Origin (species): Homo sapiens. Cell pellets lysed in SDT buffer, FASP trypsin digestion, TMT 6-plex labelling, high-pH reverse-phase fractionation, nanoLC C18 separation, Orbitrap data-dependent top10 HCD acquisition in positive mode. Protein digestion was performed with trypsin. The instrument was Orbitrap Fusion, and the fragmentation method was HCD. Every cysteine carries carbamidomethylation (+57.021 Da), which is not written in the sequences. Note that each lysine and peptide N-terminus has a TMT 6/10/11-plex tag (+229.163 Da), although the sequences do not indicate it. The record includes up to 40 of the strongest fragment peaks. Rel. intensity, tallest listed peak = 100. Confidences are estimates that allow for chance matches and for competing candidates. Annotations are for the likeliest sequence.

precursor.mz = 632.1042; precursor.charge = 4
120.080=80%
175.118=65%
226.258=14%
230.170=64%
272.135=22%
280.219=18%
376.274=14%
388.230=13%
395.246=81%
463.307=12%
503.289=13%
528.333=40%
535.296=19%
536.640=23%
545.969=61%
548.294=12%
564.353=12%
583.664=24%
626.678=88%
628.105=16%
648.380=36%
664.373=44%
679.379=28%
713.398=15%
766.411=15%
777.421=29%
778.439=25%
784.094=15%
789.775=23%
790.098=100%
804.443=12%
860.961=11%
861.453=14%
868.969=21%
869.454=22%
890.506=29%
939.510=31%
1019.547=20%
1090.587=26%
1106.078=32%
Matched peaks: 120.080 (imm F), 175.118 (y1), 230.170 (cleaved tag), 272.135 (y2-NH3), 388.230 (y3), 395.246 (b3²⁺), 503.289 (internal IELF), 535.296 (y4), 545.969 (b8³⁺), 583.664 (b9³⁺), 626.678 (b10³⁺), 648.380 (y5), 664.373 (b11³⁺), 713.398 (b12³⁺), 777.421 (y6), 804.443 (y11²⁺), 868.969 (y12²⁺), 890.506 (y7), 939.510 (b10²⁺), 1019.547 (y8), 1090.587 (y9)
Putative peptide: KSDECKAEIELFVNR
Estimated probability: 99%
Molecular formula: C102[13C]12H188N25[15N]3O33S; Measured neutral mass: 2524.388 Da; Order taken from the database: K1-D3, C5-K6, V13-N14